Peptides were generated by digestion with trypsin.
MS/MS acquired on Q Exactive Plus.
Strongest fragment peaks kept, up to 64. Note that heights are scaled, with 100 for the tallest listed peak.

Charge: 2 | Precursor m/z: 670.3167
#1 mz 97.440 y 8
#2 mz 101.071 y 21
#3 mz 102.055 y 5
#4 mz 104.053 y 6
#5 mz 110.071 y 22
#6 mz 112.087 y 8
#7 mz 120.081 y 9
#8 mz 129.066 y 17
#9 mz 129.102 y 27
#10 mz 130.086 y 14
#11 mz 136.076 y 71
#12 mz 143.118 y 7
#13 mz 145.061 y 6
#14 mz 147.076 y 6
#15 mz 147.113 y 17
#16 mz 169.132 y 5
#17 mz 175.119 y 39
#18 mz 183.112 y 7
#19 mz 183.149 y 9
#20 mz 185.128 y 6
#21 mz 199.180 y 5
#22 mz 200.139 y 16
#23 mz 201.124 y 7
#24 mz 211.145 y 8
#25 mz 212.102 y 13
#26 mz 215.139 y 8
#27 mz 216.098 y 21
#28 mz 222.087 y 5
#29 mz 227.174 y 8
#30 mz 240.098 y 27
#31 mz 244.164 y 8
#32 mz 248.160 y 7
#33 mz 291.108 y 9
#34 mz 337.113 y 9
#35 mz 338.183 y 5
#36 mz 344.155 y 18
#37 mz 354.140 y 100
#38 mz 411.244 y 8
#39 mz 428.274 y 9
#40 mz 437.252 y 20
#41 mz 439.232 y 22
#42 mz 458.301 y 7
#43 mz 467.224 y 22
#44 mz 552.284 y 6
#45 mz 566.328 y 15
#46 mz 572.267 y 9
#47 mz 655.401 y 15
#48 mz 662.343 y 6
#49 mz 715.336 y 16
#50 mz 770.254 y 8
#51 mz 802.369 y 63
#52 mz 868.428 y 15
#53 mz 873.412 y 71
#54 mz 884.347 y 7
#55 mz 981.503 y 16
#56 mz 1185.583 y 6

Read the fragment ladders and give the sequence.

With a charge of 2+, the precursor at m/z 670.3167 amounts to 1338.619 Da as a neutral molecule.

y ladder, starting at 19.018 for water plus a proton, read from the C-terminus:
y1 175.119: +156.101 = R
y3 437.252: +262.133 = a gap that may be V + Y (this step gives no order)
y4 552.284: +115.032 = D
y5 715.336: +163.052 = Y
y6 802.369: +87.033 = S
y7 873.412: +71.043 = A
From: last y ion; to: whole peptide (MH+); difference: 466.21 = a stretch that the mass alone does not identify

b series read N-terminus first; origin at a proton (1.007):
b(n) 240.098: +239.091 = a stretch that the mass alone does not identify
b(n) 354.140: +114.042 = N
b(n) 467.224: +113.084 = L/I

The steps fix <gap 239.091>NLASYD<gap 262.133>R, where a mass stands for residues that they leave open. I and L are not distinguished.

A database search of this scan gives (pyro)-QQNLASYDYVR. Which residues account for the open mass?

- (pyro)-QQ: calculated 239.091, observed 239.091
- YV: calculated 262.132, observed 262.133
The whole peptide comes to 1338.620 Da, against 1338.619 measured.

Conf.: very high
Ion assignments: immonium Q at 101.071; immonium R-NH3 at 112.087; immonium Y at 136.076; y1 at 175.119; int LA at 185.128; a2 at 212.102; b2-H2O at 222.087; b2 at 240.098; b3-NH3 at 337.113; b3 at 354.140; y3 at 437.252; a4 at 439.232; b4 at 467.224; y4 at 552.284; y5 at 715.336; y6 at 802.369; y7 at 873.412